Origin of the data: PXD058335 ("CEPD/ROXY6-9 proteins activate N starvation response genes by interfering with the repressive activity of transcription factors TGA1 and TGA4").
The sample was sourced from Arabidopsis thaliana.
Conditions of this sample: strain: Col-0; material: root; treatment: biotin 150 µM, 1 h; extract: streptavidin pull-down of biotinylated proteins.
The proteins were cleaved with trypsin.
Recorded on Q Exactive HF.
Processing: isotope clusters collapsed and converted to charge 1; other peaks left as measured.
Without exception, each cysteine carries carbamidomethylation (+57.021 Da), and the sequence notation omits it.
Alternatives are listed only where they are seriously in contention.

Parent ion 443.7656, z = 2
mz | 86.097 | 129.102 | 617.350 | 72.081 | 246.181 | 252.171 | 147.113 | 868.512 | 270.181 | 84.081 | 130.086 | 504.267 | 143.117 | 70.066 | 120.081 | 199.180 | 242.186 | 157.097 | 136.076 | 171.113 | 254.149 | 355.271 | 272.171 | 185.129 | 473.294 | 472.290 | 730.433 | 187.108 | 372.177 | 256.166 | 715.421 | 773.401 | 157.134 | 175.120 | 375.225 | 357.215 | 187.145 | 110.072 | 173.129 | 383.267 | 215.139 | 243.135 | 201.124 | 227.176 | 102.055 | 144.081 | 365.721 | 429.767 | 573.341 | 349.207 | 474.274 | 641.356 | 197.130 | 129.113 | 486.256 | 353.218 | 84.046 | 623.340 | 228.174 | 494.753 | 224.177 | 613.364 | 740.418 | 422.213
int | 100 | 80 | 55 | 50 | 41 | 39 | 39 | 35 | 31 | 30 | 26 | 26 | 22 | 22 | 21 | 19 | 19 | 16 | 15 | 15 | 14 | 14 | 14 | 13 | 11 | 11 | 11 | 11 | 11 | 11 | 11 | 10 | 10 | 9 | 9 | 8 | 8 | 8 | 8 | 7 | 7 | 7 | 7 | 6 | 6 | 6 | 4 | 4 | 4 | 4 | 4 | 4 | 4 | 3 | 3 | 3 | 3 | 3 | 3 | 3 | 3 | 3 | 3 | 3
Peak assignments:
- y1 +K, 147.113
- y2 +V, 246.181
- y3 +E, 375.225
- y4 +E, 504.267
- y5 +L, 617.350
- y6 +L, 730.433
- y6++, 365.721
- b1 +(fo)-K, 157.097
- b2 +L, 270.181
- b3 +L, 383.267
- b5 +EE, 641.356
- b6 +V, 740.418
- y1-NH3, 130.086
- y3-H2O, 357.215
- y4-H2O, 486.256
- b2-H2O, 252.171
- b5-H2O, 623.340
- a1, 129.102
- a2, 242.186
- a3, 355.271
- internal LL-CO, 199.180
- internal LE-CO, 215.139
- internal LL, 227.176
- internal LE, 243.135
- internal LEE, 372.177
- imm. V, 72.081
- imm. E-H2O, 84.046
- imm. K-NH3, 84.081
- imm. L/I, 86.097
- imm. E, 102.055
Candidate sequences:
  (fo)-KLLEEVK	0.85
  none of these	0.15
Precursor error: -0.5 ppm | Explained intensity: 67% | Backbone bonds with an ion: 6 of 6 | Order taken from the database: none